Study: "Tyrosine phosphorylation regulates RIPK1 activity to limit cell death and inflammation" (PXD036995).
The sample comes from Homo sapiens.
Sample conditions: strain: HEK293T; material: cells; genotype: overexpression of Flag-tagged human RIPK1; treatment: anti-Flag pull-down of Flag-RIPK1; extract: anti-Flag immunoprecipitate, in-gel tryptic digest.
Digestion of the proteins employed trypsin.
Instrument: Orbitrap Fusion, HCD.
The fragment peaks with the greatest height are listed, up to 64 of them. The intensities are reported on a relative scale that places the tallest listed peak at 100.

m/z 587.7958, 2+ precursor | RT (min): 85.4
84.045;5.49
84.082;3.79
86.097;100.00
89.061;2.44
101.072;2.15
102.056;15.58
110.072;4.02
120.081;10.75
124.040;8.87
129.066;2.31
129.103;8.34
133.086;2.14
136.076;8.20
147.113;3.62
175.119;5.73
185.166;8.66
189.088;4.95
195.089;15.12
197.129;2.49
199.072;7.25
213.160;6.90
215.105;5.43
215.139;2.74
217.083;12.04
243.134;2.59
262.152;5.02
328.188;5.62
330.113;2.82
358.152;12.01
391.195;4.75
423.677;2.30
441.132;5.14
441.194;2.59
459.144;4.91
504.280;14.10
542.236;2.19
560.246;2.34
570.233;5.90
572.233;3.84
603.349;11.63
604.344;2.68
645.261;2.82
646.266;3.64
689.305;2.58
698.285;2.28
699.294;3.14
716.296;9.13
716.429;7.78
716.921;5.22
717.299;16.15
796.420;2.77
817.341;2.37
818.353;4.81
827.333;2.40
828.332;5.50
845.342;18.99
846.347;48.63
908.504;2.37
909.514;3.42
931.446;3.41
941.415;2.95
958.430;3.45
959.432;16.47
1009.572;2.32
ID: C[Pyro-carbamidomethyl]VSELVIESR (0.70); else none of these (0.30)
Observed mass: 1173.577 Da
Peak assignments: 175.119 = y1, 262.152 = y2, 391.195 = y3, 504.280 = y4, 603.349 = y5, 716.429 = y6, 330.113 = b3, 572.233 = b5, 84.045 = immonium E-H2O, 86.097 = immonium L/I, 102.056 = immonium E